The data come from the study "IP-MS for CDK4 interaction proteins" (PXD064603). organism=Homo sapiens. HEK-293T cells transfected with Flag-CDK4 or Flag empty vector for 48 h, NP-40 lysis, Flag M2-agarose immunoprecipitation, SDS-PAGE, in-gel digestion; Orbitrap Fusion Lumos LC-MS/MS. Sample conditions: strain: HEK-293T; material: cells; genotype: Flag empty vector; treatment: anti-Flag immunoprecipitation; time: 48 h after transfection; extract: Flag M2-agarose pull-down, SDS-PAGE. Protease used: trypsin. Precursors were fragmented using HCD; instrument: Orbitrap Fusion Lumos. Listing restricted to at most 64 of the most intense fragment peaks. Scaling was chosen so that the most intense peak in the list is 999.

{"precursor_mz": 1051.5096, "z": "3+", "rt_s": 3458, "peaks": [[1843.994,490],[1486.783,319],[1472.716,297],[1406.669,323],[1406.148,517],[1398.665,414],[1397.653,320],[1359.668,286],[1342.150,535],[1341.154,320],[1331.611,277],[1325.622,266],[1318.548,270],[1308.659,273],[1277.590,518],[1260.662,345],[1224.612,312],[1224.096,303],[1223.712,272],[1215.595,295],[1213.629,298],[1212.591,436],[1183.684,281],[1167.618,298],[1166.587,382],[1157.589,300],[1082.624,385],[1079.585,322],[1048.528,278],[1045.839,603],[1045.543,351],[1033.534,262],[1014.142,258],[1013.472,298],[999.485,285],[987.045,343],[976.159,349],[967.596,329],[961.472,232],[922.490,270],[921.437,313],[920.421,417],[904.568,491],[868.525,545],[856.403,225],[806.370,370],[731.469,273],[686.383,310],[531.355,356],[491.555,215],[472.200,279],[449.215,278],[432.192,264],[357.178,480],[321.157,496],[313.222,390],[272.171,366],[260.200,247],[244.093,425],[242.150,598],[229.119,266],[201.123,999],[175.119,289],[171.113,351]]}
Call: DLQDSFDC[Propionamide]GEKPLFDSTTDVHTVASLLK
Est. probability: 0.90
Lower-ranked matches: n/a
Precursor mass error: +1.6 ppm
Intensity explained: 39%
Protein: Rho GTPase-activating protein 22 (ARHGAP22, Q7Z5H3)
Taxon: Homo sapiens
Measured neutral mass: 3151.507 Da
Fragment ions: 201.12 (a2); 229.12 (b2); 260.20 (y2); 357.18 (b3); 472.20 (b4); 531.36 (y5); 686.38 (y13²⁺); 731.47 (y7); 868.53 (y8); 922.49 (y17²⁺); 967.60 (y9); 1045.84 (precursor-NH3³⁺); 1079.59 (y20²⁺); 1082.62 (y10); 1157.59 (y21-H2O²⁺); 1166.59 (y21²⁺); 1183.68 (y11); 1215.60 (y22-NH3²⁺); 1224.10 (y22²⁺); 1341.15 (y24²⁺); 1398.67 (y25²⁺); 1486.78 (y14); 1843.99 (y17)